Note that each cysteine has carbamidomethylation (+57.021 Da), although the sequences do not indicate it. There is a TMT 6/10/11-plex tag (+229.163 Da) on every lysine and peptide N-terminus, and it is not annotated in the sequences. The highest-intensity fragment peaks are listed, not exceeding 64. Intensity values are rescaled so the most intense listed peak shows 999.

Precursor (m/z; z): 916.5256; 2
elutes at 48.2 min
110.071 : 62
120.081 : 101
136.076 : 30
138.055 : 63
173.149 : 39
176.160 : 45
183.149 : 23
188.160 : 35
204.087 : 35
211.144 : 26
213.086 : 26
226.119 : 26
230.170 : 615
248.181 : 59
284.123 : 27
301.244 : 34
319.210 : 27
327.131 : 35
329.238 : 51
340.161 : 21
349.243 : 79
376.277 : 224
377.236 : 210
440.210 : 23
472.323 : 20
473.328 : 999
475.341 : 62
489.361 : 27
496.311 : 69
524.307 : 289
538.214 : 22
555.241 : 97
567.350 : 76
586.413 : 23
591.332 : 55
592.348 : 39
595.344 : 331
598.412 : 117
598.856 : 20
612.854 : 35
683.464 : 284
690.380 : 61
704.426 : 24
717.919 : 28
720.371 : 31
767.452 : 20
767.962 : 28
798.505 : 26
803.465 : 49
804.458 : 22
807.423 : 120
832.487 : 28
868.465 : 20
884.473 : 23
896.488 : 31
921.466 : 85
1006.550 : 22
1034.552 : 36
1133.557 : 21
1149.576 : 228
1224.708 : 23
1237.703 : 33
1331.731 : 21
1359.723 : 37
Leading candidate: FFAPDNLDPIPK
Estimated probability: 0.99
Runners-up: none
Modifications: only the fixed ones | Precursor mass error: +4.4 ppm | Matched intensity: 74% | Cleavages seen: 10 of 11 | Protein's organism: Homo sapiens | Precursor neutral mass: 1831.037 Da | Peptide ends: one end was not made by the enzyme | Order not shown by the fragments: P4-D5
Peak annotations: 473.328: y2, 230.170: tag ion, 595.344: b3, 524.307: b2, 683.464: y4, 1149.576: b8, 376.277: y1, 377.236: b1, 807.423: b5, 120.081: Imm-F, 555.241: int PDNLD, 921.466: b6, 349.243: a1, 567.350: a3, 496.311: a2, 1359.723: b10, 1034.552: b7, 327.131: int PDN, 1237.703: y9, 284.123: int APD, 211.144: int PI, 213.086: int PD, 586.413: y3, 183.149: int PI-CO, 1006.550: a7

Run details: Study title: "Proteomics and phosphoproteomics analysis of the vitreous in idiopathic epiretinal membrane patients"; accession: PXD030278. Sample: Homo sapiens. Experimental condition: material: vitreous humor. For digestion, trypsin was used. Acquired on Orbitrap Exploris 480 with HCD.